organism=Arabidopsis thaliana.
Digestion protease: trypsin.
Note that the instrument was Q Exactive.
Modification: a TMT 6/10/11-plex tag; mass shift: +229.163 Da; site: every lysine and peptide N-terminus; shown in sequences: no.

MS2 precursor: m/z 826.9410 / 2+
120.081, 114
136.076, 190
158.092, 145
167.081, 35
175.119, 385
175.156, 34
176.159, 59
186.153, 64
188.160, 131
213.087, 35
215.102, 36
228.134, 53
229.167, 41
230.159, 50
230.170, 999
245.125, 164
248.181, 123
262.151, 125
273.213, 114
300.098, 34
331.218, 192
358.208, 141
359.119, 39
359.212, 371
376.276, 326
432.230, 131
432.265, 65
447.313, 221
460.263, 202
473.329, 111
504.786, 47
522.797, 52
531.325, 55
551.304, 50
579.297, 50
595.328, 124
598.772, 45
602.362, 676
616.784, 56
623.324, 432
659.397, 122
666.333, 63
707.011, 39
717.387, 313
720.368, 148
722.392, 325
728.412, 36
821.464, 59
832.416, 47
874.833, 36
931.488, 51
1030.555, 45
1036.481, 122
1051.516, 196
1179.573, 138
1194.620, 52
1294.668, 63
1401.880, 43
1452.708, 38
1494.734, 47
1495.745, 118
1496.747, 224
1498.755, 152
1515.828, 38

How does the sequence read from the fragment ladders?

The 2+ precursor at m/z 826.9410 corresponds to a neutral mass of 1651.867 Da.

Start at 19.018 (water plus a proton) and follow the y series from the C-terminus:
y1 175.119: +156.101 = R
y2 262.151: +87.032 = S
y(n) 531.325: +269.174 = a gap that may be L/I + R (this step gives no order)
y(n) 602.362: +71.037 = A
y(n) 717.387: +115.025 = D
y(n) 832.416: +115.029 = D
y(n) 931.488: +99.072 = V
y(n) 1030.555: +99.067 = V
y(n) 1294.668: +264.113 = a gap that may be T + Y (this step gives no order)
Beyond the last y ion, up to the whole peptide (MH+): 358.21 = E with the terminal +229.16

The b ions, taken from the N-terminus, build up from a proton (1.007):
b1 359.212: +358.205 = E with the terminal +229.16
b2 460.263: +101.051 = T
b3 623.324: +163.061 = Y
b4 722.392: +99.068 = V
b5 821.464: +99.072 = V
b7 1051.516: +230.052 = a mass that would fit D + D
b(n) 1179.573: +128.057 = a gap that may be Q, or A + G (this step gives no order)

Between the cleavages of b 1179.573 and y 531.325, by the precursor mass: 57.02 = G
Between the cleavages of b 1179.573 and y 262.151, by the precursor mass: 212.16 = a gap that may be L/I + V (this step gives no order)

So far the sequence reads ETYVVDDAG(212.16 Da)SR, with masses in place of the unread parts.

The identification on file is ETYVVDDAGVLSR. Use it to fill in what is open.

212.16 Da is VL, whose residues add up to 212.152.
Whole peptide: calculated 1651.862 Da, measured 1651.867.

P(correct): 0.99
Ion assignments: 175.12 [y1] | 262.15 [y2] | 531.33 [y5] | 602.36 [y6] | 717.39 [y7] | 832.42 [y8] | 931.49 [y9] | 1030.56 [y10] | 1294.67 [y12] | 359.21 [b1] | 460.26 [b2] | 623.32 [b3] | 722.39 [b4] | 821.46 [b5] | 1051.52 [b7] | 1179.57 [b9] | 158.09 [y1-NH3] | 245.13 [y2-NH3] | 358.21 [y3-NH3] | 331.22 [a1] | 432.27 [a2] | 595.33 [a3] | 215.10 [VD internal] | 228.13 [AGV internal] | 359.12 [DDAG internal] | 136.08 [imm(Y)] | 230.17 [whole tag]